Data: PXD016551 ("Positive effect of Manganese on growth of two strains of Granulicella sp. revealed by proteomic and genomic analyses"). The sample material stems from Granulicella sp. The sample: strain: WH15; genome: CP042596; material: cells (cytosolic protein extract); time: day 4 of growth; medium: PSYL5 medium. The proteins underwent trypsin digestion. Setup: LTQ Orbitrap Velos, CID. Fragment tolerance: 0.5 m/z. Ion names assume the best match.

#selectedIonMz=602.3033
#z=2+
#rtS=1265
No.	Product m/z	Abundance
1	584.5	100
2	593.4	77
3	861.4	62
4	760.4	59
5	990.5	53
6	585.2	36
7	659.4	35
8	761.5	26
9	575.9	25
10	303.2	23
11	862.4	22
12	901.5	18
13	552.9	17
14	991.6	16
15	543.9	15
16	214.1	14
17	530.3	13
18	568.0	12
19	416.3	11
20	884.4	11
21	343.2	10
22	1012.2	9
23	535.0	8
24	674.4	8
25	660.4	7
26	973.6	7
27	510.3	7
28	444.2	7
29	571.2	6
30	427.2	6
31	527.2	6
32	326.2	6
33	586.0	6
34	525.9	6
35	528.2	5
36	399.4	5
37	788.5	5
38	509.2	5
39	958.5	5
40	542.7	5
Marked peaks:
214.1	b2
303.2	y3
326.2	b3-17
343.2	b3
399.4	y4-17
416.3	y4
427.2	b4-17
444.2	b4
527.2	b5-18
530.3	y5
543.9	y10-18^2
552.9	y10^2
593.4	precursor-18^2
659.4	y6
660.4	y6+i
674.4	b6
760.4	y7
761.5	y7+i
788.5	b7
861.4	y8
862.4	y8+i
884.4	b8-17
901.5	b8
958.5	b9
973.6	y9-17
990.5	y9
991.6	y9+i
Putative IDs:
- VNETTENIGAR | 0.99
Mods: none
Precursor error: +2.4 ppm
Explained intensity: 70%
Backbone bonds with an ion: 9 of 10
Observed mass: 1202.592 Da
Order not fixed by the main ion series: A10-R11